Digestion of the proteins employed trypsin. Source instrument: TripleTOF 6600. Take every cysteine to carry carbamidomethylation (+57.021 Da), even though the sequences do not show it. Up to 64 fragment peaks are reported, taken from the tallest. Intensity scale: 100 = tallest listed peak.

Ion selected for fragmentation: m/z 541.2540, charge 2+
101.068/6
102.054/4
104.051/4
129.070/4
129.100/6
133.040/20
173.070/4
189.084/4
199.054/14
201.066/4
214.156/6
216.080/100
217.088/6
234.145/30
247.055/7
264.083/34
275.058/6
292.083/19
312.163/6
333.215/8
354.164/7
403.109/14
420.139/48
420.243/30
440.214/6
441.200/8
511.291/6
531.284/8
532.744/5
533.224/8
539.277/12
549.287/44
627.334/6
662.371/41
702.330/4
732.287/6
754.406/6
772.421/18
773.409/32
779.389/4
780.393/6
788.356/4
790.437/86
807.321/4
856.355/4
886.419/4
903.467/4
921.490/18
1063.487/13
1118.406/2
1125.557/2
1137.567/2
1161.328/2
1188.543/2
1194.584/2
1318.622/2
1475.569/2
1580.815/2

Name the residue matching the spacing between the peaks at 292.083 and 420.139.
A gap of 128.056 fits glutamine (Q), residue mass 128.059.

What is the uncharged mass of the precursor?
1080.493 Da, where the mass equals 2 times (m/z − 1.00728).

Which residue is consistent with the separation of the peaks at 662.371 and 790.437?
Gap: 128.066 | Match: glutamine (Q) | Residue mass: 128.059

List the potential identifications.
CMQIESVSK
Match probability: 0.99

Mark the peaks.
234.15 = y2+, 333.22 = y3+, 420.24 = y4+, 549.29 = y5+, 662.37 = y6+, 790.44 = y7+, 292.08 = b2+, 420.14 = b3+, 533.22 = b4+, 531.28 = y5-H2O+, 772.42 = y7-H2O+, 773.41 = y7-NH3+, 903.47 = y8-H2O+, 403.11 = b3-NH3+, 133.04 = a1+, 264.08 = a2+, 532.74 = precursor-NH3++, 102.05 = immonium E, 104.05 = immonium M

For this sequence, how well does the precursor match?
Calc. m/z 541.2545, error -0.8 ppm.

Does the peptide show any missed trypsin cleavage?
None present.

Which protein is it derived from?
Glutathione S-transferase (LOC101515160, A0A0X9LEN0), residues 189 to 197.